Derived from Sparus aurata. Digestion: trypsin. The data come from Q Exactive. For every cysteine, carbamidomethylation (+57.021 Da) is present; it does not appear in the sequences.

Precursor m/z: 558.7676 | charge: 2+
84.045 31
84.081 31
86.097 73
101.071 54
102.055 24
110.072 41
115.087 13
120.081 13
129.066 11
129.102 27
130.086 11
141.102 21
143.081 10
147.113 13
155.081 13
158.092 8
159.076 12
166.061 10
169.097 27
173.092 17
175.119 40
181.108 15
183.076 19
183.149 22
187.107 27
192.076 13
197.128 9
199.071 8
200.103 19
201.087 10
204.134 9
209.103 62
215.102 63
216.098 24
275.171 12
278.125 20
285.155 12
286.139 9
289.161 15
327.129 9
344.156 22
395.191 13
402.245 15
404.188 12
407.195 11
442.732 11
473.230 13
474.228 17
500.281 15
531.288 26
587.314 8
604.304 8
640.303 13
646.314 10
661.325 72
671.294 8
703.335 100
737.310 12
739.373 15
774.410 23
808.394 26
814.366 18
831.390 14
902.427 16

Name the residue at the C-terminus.
Arginine (R).

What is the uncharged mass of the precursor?
Result 1115.521 Da; calc: (m/z − 1.00728) × 2.

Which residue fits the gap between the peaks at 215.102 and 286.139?
Peak-to-peak difference 71.037; matches alanine (A), residue mass 71.037.

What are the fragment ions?
  175.119 y1 +R
  289.161 y2 +N
  402.245 y3 +I
  531.288 y4 +E
  646.314 y5 +D
  703.335 y6 +G
  831.390 y7 +Q
  902.427 y8 +A
  215.102 b2 +VD
  286.139 b3 +A
  158.092 y1-NH3
  814.366 y7-NH3
  407.195 y7-H2O²⁺
  187.107 a2
  84.045 imm(E-H2O)
  86.097 imm(L/I)
  101.071 imm(Q)
  102.055 imm(E)

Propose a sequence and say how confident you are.
VDAQGDEINR (very strong, 99%)

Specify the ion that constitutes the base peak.
The signal at m/z 703.335 is annotated y6: the last 6 residues (GDEINR), charge 1+.

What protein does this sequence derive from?
SKICH domain-containing protein (calcoco2, A0A671WQG3), residues 297 to 306.

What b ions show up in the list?
b2 and b3.

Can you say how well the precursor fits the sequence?
Theoretical m/z 558.7676; mass error -0.1 ppm.